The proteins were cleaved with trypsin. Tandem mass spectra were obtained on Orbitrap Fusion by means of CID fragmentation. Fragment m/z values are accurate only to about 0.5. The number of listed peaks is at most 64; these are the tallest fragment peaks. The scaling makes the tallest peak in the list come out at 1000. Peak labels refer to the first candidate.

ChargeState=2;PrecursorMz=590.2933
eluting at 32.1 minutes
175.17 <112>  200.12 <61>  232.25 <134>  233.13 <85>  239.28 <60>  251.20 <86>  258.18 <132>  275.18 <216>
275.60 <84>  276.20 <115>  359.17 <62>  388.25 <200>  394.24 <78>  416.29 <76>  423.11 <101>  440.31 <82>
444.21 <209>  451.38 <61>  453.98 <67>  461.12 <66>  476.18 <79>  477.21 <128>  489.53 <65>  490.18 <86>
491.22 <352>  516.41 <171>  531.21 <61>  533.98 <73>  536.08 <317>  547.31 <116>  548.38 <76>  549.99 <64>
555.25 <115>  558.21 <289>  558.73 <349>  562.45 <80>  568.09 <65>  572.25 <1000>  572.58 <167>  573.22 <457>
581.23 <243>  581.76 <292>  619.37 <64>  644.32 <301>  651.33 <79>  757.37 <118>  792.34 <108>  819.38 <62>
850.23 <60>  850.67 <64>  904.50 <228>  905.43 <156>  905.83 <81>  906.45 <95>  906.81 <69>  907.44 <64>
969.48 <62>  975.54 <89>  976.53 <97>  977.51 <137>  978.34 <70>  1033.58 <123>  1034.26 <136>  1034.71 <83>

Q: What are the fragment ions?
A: y2 at 275.18 | y3 at 388.25 | y4 at 516.41 | y5 at 644.32 | y6 at 757.37 | y7 at 904.50 | y8 at 975.54 | b4 at 423.11 | b5 at 536.08 | b7 at 792.34 | b9 at 1033.58 | b3-H2O or y2-NH3 at 258.18 | parent-H2O²⁺ at 581.23

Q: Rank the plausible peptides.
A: {"M[Oxidation]GAM[Oxidation]IQQLQK": "firm"}